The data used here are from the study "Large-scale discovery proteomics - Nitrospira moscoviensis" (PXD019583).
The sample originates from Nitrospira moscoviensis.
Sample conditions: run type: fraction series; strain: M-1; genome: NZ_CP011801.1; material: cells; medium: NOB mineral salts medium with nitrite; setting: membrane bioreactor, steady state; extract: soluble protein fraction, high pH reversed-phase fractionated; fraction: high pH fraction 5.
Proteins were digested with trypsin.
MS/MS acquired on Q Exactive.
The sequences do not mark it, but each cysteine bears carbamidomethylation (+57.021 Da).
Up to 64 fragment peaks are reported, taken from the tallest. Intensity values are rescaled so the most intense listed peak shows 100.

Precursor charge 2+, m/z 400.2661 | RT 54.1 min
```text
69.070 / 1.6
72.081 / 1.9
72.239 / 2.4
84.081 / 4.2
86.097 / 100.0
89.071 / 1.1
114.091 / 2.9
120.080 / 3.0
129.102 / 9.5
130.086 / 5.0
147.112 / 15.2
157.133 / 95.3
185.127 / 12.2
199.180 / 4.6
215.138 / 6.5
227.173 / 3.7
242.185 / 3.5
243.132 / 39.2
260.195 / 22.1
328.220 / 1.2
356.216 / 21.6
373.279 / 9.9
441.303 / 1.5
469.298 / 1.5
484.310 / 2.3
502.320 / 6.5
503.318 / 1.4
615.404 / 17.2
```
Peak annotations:
147.112,y1
260.195,y2
373.279,y3
502.320,y4
615.404,y5
185.127,b2
129.102,y1-H2O
130.086,y1-NH3
242.185,y2-H2O
484.310,y4-H2O
157.133,a2
199.180,int. IL-CO
215.138,int. LE-CO
227.173,int. IL
243.132,int. LE
356.216,int. ILE
469.298,int. ILEI
84.081,immonium K-NH3
86.097,immonium L/I
Best candidate: AILEILK [0.99]
Modifications: none
Calculated monoisotopic mass: 798.5215 Da
Precursor error: -4.8 ppm
Bond coverage: 5 of 6
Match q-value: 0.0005
Observed mass: 798.518 Da